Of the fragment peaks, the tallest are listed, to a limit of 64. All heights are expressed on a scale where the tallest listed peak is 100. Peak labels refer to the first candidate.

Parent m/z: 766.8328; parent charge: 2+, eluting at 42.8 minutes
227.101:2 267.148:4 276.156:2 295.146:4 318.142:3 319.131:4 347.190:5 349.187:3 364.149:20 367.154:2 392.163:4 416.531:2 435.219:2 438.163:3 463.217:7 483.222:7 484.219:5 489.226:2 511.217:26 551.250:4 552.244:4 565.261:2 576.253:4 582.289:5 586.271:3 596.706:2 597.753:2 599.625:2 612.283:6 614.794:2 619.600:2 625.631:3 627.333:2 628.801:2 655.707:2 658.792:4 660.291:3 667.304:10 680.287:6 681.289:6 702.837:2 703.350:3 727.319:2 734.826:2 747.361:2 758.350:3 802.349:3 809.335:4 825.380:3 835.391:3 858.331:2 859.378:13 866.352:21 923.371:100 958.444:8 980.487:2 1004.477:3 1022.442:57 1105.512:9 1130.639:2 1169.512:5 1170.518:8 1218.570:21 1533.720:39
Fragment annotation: [(276.156, "y_2 +EK"), (347.190, "y_3 +A"), (551.250, "y_5 +GM(ox)"), (680.287, "y_6 +E"), (809.335, "y_7 +E"), (866.352, "y_8 +G"), (923.371, "y_9 +G"), (1022.442, "y_10 +V"), (1169.512, "y_11 +F"), (658.792, "y_12^2 +F"), (364.149, "b_3 +TDF"), (511.217, "b_4 +F"), (667.304, "b_6 +VG"), (859.378, "y_9-CH4SO"), (958.444, "y_10-CH4SO"), (1105.512, "y_11-CH4SO"), (576.253, "y_11-H2O^2"), (483.222, "a_4"), (734.826, "precursor-CH4SO^2"), (267.148, "internal-FF-CO"), (295.146, "internal-FF")]
Best hit: TDFFVGGEEGM(ox)AEK 0.99
Mods: oxidation on M11 | Formula: C66H97N15O25S | Calculated mass: 1531.6501 Da | Error: +0.6 ppm | Matched intensity: 63% | Backbone bonds with an ion: 10 of 13 | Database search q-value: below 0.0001 | Protein match: Nuclear migration protein nudC (NUDC, Q17QG2) | Position in protein: 40-53 | Protein's organism: Bos taurus | Observed mass: 1531.651 Da

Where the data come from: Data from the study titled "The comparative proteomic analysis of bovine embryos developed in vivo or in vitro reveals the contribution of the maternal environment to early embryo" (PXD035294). The sample analysed here came from Bos taurus. The study compares the proteome of bovine embryos developed in vivo (recovered from superovulated, inseminated donors) with embryos produced in vitro, to assess the maternal contribution to early development. Pools of 4 grade-1 embryos at five stages (4-6 cell, 8-12 cell, morula, compact morula, blastocyst) were analysed by label-free quantitative nanoLC-MS/MS, with 3-4 pools per origin and stage. Conditions of this sample: material: pool of 4 embryos; time: blastocyst. Enzyme: trypsin. Tandem mass spectra were obtained on timsTOF.